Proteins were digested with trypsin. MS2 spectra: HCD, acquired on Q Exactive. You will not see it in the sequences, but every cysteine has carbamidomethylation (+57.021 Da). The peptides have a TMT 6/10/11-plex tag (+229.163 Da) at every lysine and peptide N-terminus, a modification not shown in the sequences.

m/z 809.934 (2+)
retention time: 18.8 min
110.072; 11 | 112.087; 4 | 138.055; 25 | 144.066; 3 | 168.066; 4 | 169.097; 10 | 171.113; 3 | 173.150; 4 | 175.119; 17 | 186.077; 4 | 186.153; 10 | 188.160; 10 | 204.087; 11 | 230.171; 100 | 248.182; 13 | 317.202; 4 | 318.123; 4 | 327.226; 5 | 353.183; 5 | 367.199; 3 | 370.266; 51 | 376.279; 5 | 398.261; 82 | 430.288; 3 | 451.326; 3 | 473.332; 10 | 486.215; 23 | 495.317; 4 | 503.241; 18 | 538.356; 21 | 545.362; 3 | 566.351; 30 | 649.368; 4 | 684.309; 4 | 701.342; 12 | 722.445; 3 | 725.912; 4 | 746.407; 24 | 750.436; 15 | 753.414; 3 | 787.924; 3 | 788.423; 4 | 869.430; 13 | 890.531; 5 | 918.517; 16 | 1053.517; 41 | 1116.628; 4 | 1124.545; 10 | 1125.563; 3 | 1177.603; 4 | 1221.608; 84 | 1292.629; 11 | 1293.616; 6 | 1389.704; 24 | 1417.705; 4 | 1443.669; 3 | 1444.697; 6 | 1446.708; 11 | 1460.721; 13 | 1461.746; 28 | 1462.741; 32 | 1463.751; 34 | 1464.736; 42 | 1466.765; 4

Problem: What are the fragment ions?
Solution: y1 +R 175.119, y4 +PAC 503.241, y6 +PT 701.342, y8 +PA 869.430, y10 +PS 1053.517, y11 +A 1124.545, y12 +P 1221.608, b1 +P 327.226, b2 +A 398.261, b3 +P 495.317, b4 +A 566.351, b6 +PS 750.436, b8 +PA 918.517, b10 +PT 1116.628, y2-NH3 318.123, y4-NH3 486.215, y6-NH3 684.309, a2 370.266, a4 538.356, a6 722.445, a8 890.531, internal AP 169.097, internal PAPS 353.183, internal PAPT 367.199, imm(R-NH3) 112.087, intact tag 230.171

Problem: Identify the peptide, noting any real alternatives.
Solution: PAPAPSPAPTPACR (near certain)